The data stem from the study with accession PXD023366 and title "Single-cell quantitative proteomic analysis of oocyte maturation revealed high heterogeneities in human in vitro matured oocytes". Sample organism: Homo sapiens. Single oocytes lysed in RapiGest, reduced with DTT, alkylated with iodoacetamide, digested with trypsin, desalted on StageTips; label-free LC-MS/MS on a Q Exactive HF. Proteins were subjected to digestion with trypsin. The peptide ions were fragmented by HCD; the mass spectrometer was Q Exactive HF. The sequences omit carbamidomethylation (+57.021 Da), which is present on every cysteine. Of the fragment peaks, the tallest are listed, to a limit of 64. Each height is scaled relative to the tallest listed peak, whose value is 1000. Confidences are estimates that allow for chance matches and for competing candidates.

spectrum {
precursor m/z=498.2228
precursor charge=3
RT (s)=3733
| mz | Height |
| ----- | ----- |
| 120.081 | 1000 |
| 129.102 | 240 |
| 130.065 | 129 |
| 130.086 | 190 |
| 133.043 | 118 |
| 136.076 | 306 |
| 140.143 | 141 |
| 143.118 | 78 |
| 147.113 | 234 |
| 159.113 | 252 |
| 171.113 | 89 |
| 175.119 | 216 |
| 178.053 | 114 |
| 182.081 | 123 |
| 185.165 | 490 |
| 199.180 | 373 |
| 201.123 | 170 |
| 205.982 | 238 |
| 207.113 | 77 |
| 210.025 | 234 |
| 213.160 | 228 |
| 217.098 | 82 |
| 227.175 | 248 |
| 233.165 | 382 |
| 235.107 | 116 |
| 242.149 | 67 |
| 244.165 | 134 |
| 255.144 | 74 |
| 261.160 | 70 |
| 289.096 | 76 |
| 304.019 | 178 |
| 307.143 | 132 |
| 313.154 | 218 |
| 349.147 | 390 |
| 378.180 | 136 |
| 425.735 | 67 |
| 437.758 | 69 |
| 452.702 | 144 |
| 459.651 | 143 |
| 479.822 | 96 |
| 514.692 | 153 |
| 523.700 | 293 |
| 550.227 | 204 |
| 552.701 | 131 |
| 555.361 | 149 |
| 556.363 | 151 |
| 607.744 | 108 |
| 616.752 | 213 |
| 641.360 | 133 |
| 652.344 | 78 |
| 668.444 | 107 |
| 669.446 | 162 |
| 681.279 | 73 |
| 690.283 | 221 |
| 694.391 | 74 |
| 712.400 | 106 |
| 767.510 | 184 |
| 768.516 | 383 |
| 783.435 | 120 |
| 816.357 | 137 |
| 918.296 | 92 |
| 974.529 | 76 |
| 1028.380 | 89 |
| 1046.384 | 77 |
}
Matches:
1) LFSVPDFVGDACK with a potassium ion in place of a proton (+37.956 Da) (unlocalised): fairly high
Protein: Major vault protein (MVP, Q14764)
Taxon: Homo sapiens
Ions assigned:
- 120.081: imm(F)
- 129.102: y1-H2O
- 130.086: y1-NH3
- 133.043: imm(C(cam))
- 147.113: y1
- 233.165: a2
- 261.160: b2
- 307.143: y2
- 378.180: y3
- 514.692: y9-H2O++
- 523.700: y9++
- 550.227: y5
- 607.744: y11-H2O++
- 616.752: y11++
- 681.279: y12-H2O++
- 690.283: y12++
- 1028.380: y9-H2O
- 1046.384: y9